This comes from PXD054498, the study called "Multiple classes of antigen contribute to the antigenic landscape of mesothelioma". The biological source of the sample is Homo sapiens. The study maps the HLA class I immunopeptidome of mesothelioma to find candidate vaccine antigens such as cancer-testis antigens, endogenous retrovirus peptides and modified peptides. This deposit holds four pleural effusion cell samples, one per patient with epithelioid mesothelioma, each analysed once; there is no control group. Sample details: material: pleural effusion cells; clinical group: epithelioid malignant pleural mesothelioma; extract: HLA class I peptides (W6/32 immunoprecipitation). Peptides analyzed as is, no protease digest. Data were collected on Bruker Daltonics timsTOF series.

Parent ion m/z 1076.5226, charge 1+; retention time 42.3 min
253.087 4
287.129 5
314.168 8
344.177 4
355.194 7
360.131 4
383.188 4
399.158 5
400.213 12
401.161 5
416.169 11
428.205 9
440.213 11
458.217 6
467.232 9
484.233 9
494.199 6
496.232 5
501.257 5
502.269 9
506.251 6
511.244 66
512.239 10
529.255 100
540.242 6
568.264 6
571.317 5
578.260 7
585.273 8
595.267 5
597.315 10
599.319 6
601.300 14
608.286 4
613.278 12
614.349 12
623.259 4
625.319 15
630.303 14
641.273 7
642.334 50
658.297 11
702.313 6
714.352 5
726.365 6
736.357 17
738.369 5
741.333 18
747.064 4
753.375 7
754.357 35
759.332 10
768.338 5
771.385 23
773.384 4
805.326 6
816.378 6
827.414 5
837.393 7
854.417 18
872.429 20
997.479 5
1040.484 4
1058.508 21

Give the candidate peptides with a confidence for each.
EITNALETW - 0.99

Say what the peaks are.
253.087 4 ?
287.129 5 internal-TNA
314.168 8 internal-ALE
344.177 4 b3
355.194 7 ?
360.131 4 ?
383.188 4 ?
399.158 5 ?
400.213 12 internal-ITNA
401.161 5 ?
416.169 11 ?
428.205 9 internal-NALE
440.213 11 b4-H2O
458.217 6 b4
467.232 9 ?
484.233 9 ?
494.199 6 ?
496.232 5 ?
501.257 5 a5
502.269 9 ?
506.251 6 ?
511.244 66 b5-H2O
512.239 10 b5-NH3
529.255 100 b5
540.242 6 ?
568.264 6 ?
571.317 5 ?
578.260 7 ?
585.273 8 ?
595.267 5 ?
597.315 10 ?
599.319 6 ?
601.300 14 y5-H2O
608.286 4 ?
613.278 12 ?
614.349 12 a6
623.259 4 ?
625.319 15 b6-NH3
630.303 14 ?
641.273 7 ?
642.334 50 b6
658.297 11 ?
702.313 6 ?
714.352 5 ?
726.365 6 ?
736.357 17 ?
738.369 5 ?
741.333 18 ?
747.064 4 ?
753.375 7 b7-H2O
754.357 35 b7-NH3
759.332 10 ?
768.338 5 ?
771.385 23 b7
773.384 4 ?
805.326 6 ?
816.378 6 y7-H2O
827.414 5 ?
837.393 7 ?
854.417 18 b8-H2O
872.429 20 b8
997.479 5 ?
1040.484 4 ?
1058.508 21 p-H2O

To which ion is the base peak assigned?
Assignment for m/z 529.255: b5, i.e. the first 5 residues (EITNA), charge 1+.

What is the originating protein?
T-cell surface antigen CD2 (CD2, P06729), residues 26 to 34.

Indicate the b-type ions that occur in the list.
b3, b4, b5, b6, b7 and b8.

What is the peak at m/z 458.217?
Identity of m/z 458.217: b4 - the first 4 residues (EITN), charge 1+.